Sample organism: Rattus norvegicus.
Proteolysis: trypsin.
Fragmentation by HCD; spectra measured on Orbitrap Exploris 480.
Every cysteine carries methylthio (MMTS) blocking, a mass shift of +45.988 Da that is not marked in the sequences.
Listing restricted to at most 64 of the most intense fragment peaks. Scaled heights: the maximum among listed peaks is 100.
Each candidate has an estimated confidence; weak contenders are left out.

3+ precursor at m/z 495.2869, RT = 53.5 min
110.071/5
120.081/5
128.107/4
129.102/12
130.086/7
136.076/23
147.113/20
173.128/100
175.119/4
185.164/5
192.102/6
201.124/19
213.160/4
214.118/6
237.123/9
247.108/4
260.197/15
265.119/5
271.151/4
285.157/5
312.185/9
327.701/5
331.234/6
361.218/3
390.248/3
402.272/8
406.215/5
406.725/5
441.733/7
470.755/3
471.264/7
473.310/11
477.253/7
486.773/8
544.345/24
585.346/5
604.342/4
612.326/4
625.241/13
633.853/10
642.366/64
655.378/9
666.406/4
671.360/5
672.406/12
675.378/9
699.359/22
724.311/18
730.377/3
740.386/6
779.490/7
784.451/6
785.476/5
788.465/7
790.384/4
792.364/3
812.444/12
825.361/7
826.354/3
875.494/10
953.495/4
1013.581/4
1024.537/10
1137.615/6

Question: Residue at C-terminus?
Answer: Lysine, symbol K.

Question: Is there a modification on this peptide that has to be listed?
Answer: No modification to report.

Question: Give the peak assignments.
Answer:
y1-H2O	129.102
y1-NH3	130.086
y1	147.113
a2	173.128
b2	201.124
int AAA	214.118
y2	260.197
int NR	271.151
int AAAA	285.157
y3	331.234
y4	402.272
b7²⁺	406.725
b8²⁺	470.755
b4	471.264
y5	473.310
y6	544.345
y11²⁺	585.346
y12-NH3²⁺	633.853
y12²⁺	642.366
y7-NH3	655.378
y7	672.406
b6	699.359
a7	784.451
b7	812.444
y10	1013.581

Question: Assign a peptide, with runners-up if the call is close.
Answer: {"SINRPMLQAAAALK": "99%"}

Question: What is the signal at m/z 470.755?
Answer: The ion at m/z 470.755 is b8²⁺, corresponding to the first 8 residues (SINRPMLQ), charge 2+.

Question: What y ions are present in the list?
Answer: y1, y2, y3, y4, y5, y6, y7, y10, y11 and y12.

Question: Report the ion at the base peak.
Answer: At m/z 173.128 the ion is a2, which denotes the first 2 residues (SI), charge 1+, minus CO.

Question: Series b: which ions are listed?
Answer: b2, b4, b6, b7 and b8.